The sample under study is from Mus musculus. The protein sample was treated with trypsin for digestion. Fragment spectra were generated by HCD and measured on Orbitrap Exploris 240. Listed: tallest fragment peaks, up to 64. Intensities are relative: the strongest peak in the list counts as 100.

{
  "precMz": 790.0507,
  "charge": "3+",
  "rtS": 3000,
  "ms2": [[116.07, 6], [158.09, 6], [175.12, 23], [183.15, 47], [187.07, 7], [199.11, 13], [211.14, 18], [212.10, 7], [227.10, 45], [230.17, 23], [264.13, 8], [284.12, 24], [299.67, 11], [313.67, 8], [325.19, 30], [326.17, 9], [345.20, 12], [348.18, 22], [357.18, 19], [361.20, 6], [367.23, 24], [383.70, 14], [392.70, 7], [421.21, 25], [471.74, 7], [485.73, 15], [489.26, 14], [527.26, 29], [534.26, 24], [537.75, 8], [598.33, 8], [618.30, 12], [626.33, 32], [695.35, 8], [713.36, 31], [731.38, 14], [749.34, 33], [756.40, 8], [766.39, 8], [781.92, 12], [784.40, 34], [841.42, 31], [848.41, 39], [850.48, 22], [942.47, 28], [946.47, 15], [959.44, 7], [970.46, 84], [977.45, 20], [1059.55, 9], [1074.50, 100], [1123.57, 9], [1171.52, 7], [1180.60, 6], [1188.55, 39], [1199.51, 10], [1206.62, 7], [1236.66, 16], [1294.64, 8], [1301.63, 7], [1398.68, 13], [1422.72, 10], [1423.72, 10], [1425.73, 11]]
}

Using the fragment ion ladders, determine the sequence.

The precursor, m/z 790.0507 with charge state 3+, has neutral mass 2367.130 Da.

y ladder (C-terminus first), start = water + proton (19.018):
y1 175.12: +156.10 = R
y2 361.20: +186.08 = W
y3 489.26: +128.06 = Q
y4 618.30: +129.04 = E
y5 749.34: +131.04 = M
y6 848.41: +99.07 = V
y7 977.45: +129.04 = E
y8 1074.50: +97.05 = P
y9 1188.55: +114.05 = N
y10 1301.63: +113.08 = L/I
y11 1398.68: +97.05 = P
Intact peptide (MH+) less the final y ion: 969.46 = a gap that this step does not resolve

Here is the b series, read from the N-terminus and starting from a proton (1.007):
b1 367.23: +366.22 = H with the terminal +229.16
b2 527.26: +160.03 = C(+57.02)
b3 626.33: +99.07 = V
b4 713.36: +87.03 = S
b5 784.40: +71.04 = A
b6 841.42: +57.02 = G
b7 970.46: +129.04 = E
b9 1180.60: +210.14 = tentatively L/I + P, order unknown
b10 1294.64: +114.04 = N

Matched peptide: [TMT6plex]-HC[Carbamidomethyl]VSAGEPINPEVMEQWR. Calculated mass: 2367.130 Da. Note that the steps do not separate L from I.

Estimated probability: 99%
Marked peaks: 175.12 [y_1], 361.20 [y_2], 489.26 [y_3], 618.30 [y_4], 749.34 [y_5], 848.41 [y_6], 977.45 [y_7], 1074.50 [y_8], 537.75 [y_8²⁺], 1188.55 [y_9], 1301.63 [y_10], 1398.68 [y_11], 367.23 [b_1], 527.26 [b_2], 264.13 [b_2²⁺], 626.33 [b_3], 313.67 [b_3²⁺], 713.36 [b_4], 357.18 [b_4²⁺], 784.40 [b_5], 392.70 [b_5²⁺], 841.42 [b_6], 421.21 [b_6²⁺], 970.46 [b_7], 485.73 [b_7²⁺], 534.26 [b_8²⁺], 1180.60 [b_9], 1294.64 [b_10], 158.09 [y_1-NH3], 959.44 [y_7-H2O], 1171.52 [y_9-NH3], 695.35 [b_4-H2O], 348.18 [b_4-H2O²⁺], 766.39 [b_5-H2O], 383.70 [b_5-H2O²⁺], 598.33 [a_3], 756.40 [a_5], 942.47 [a_7], 183.15 [internal-PI-CO], 187.07 [internal-GE], 199.11 [internal-EP-CO], 211.14 [internal-PI], 212.10 [internal-NP], 227.10 [internal-EP], 284.12 [internal-GEP], 325.19 [internal-PIN], 326.17 [internal-PEV], 230.17 [intact tag]
Likely co-fragmented peptide: [TMT6plex]-DLGTDSQIFISR/2 at m/z 790.93, with 731.38 [b_5], 850.48 [y_7], 946.47 [b_7], 1059.55 [b_8], 1123.57 [y_10], 1206.62 [b_9], 1236.66 [y_11]